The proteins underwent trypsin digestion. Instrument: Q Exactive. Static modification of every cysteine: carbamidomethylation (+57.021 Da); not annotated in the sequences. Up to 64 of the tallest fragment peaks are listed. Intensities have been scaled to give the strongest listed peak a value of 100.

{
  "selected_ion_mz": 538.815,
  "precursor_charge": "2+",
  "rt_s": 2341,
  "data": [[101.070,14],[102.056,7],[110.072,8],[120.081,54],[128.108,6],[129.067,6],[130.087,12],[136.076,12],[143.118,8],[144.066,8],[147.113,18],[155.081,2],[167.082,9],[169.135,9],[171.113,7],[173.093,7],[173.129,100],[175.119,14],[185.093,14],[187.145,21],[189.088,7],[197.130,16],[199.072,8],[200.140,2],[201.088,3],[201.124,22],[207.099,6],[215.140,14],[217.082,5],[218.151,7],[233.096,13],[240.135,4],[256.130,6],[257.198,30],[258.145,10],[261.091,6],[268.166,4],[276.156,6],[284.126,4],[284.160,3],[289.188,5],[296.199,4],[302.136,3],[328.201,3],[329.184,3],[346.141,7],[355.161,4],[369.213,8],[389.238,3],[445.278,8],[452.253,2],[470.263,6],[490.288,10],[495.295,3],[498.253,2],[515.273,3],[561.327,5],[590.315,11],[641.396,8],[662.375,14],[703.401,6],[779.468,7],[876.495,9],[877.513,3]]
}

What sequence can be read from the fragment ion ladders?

Precursor m/z 538.815 at 2+ works out to 1075.615 Da neutral mass.

y ions in order from the C-terminus, measured from water plus a proton (19.018):
y1 147.113: +128.095 = K
y2 276.156: +129.043 = E
y3 389.238: +113.082 = L/I
y4 490.288: +101.050 = T
y5 561.327: +71.039 = A
y6 662.375: +101.048 = T
Remainder from the last y ion to MH+: 414.25 = residues not identified by this step

From these steps alone: [414.25]TATLEK. L stands for leucine or isoleucine, which have the same mass.

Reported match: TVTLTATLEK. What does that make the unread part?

Gap 414.25 -> TVTL (414.248)
Its calculated mass is 1075.612 Da, and the precursor gives 1075.615.

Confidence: 99%
Explained peaks:
147.113,y1
276.156,y2
389.238,y3
490.288,y4
561.327,y5
662.375,y6
201.124,b2
130.087,y1-NH3
258.145,y2-H2O
284.160,b3-H2O
173.129,a2
102.056,E immonium